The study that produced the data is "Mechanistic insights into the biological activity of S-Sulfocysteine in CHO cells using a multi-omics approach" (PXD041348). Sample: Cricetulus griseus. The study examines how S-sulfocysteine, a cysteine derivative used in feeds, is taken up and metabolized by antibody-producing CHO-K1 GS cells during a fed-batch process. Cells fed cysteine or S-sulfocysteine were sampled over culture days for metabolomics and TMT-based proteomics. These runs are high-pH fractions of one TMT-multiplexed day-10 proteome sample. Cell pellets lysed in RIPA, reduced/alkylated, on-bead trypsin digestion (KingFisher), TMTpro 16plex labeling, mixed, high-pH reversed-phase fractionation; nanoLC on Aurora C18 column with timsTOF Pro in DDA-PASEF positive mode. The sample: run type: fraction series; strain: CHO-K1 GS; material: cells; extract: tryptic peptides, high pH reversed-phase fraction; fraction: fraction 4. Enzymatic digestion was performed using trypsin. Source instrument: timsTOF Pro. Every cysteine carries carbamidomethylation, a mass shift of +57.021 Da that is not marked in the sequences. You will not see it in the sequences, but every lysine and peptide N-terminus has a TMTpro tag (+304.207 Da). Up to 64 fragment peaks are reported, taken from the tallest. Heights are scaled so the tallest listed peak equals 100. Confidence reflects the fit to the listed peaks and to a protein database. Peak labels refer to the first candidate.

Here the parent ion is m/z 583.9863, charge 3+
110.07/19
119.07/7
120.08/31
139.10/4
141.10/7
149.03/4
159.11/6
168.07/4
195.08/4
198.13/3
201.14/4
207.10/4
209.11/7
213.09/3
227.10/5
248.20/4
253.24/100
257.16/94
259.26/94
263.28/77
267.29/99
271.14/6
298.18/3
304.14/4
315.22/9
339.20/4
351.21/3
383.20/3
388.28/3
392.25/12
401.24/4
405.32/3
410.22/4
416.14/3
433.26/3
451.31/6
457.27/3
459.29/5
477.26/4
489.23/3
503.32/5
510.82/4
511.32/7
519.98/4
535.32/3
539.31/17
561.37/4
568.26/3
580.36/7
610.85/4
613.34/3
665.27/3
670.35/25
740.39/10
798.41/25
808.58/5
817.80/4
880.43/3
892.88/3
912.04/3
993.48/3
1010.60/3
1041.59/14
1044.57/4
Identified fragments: y1 +K at 451.31; y2 +E at 580.36; y3 +C at 740.39; b1 +S at 392.25; b2 +F at 539.31; b3 +M at 670.35; b4 +Q at 798.41; a2 at 511.32; immonium F at 120.08
Sequence: SFMQVLCEK (0.99)
Modifications: only the fixed ones; Theoretical neutral mass: 1748.9450 Da; Precursor error: -4.6 ppm; Matched intensity: 17%; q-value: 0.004; Observed mass: 1748.937 Da; Residues whose order the peaks leave open: V5-L6